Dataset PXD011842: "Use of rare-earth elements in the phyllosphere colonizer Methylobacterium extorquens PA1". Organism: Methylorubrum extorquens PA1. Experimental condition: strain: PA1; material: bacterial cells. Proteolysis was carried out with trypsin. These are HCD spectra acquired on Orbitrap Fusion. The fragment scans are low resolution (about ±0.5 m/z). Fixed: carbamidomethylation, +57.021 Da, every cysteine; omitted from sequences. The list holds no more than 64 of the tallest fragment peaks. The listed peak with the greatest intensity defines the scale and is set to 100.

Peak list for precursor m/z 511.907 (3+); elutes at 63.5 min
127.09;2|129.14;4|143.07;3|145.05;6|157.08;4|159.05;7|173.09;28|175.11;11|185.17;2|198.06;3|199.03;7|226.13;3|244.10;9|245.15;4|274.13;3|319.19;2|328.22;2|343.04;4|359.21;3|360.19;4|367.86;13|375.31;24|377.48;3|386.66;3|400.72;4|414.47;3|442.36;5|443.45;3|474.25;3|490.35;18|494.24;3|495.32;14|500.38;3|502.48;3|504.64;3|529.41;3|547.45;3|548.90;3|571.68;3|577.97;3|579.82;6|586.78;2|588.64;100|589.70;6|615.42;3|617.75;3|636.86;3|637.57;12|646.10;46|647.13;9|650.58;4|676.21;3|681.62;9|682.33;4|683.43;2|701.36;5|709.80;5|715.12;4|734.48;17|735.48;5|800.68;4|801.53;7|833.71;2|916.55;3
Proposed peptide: DGADWRVPFDAER
Chance of being right: 99%
Close rivals: none
Theoretical neutral mass: 1532.7008 Da
Bond coverage: 9 of 12
Taxon: Methylorubrum extorquens
Marked peaks:
127.09;2 = unknown|129.14;4 = unknown|143.07;3 = unknown|145.05;6 = unknown|157.08;4 = unknown|159.05;7 = immonium W|173.09;28 = b2|175.11;11 = y1|185.17;2 = unknown|198.06;3 = unknown|199.03;7 = unknown|226.13;3 = b3-H2O|244.10;9 = b3|245.15;4 = unknown|274.13;3 = unknown|319.19;2 = unknown|328.22;2 = unknown|343.04;4 = unknown|359.21;3 = b4|360.19;4 = unknown|367.86;13 = y6²⁺|375.31;24 = y3|377.48;3 = unknown|386.66;3 = unknown|400.72;4 = unknown|414.47;3 = unknown|442.36;5 = unknown|443.45;3 = unknown|474.25;3 = unknown|490.35;18 = y4|494.24;3 = unknown|495.32;14 = y8²⁺|500.38;3 = unknown|502.48;3 = unknown|504.64;3 = unknown|529.41;3 = unknown|547.45;3 = unknown|548.90;3 = unknown|571.68;3 = unknown|577.97;3 = unknown|579.82;6 = unknown|586.78;2 = unknown|588.64;100 = y9²⁺|589.70;6 = unknown|615.42;3 = unknown|617.75;3 = unknown|636.86;3 = unknown|637.57;12 = y5 or y10-NH3²⁺|646.10;46 = y10²⁺|647.13;9 = unknown|650.58;4 = unknown|676.21;3 = unknown|681.62;9 = y11²⁺|682.33;4 = unknown|683.43;2 = unknown|701.36;5 = b6|709.80;5 = unknown|715.12;4 = unknown|734.48;17 = y6|735.48;5 = y6 isotope|800.68;4 = unknown|801.53;7 = unknown|833.71;2 = unknown|916.55;3 = unknown